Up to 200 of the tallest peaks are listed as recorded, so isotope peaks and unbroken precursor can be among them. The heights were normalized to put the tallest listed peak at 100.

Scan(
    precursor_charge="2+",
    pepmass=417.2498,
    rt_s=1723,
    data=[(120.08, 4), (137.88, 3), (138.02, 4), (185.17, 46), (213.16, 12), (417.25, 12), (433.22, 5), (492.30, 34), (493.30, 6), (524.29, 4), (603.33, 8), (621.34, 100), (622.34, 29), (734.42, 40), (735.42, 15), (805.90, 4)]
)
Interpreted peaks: y4 at 492.30, y5 at 621.34, y6 at 734.42, b2 at 213.16, y5-H2O at 603.33, a2 at 185.17, precursor++ at 417.25, int EFR at 433.22, immonium F at 120.08, y4 iso1 at 493.30, y5 iso1 at 622.34, y6 iso1 at 735.42
ID: VLEFRIG (confidence 99%)
Modified residues: none
Chemical formula: C39H64N10O10
Mass error: +5.2 ppm
Bond coverage: 3 of 6
Protein: Ferredoxin hydrogenase (DEACI_0833, A0A8S0WWC6)
Position in protein: 513-519
Taxon: Acididesulfobacillus acetoxydans
Stretches of unproven order: F4-G7

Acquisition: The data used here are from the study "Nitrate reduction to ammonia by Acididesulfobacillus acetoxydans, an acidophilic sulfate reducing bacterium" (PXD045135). This sample is of Acididesulfobacillus acetoxydans origin. Experimental condition: strain: DSM 29876; material: cells; medium: anoxic basal medium with glycerol and yeast extract; time: mid-exponential phase; treatment: sulfate as electron acceptor (20 mM sulfate). Proteolysis: trypsin. Spectra were acquired by HCD fragmentation; the instrument was Orbitrap Exploris 480.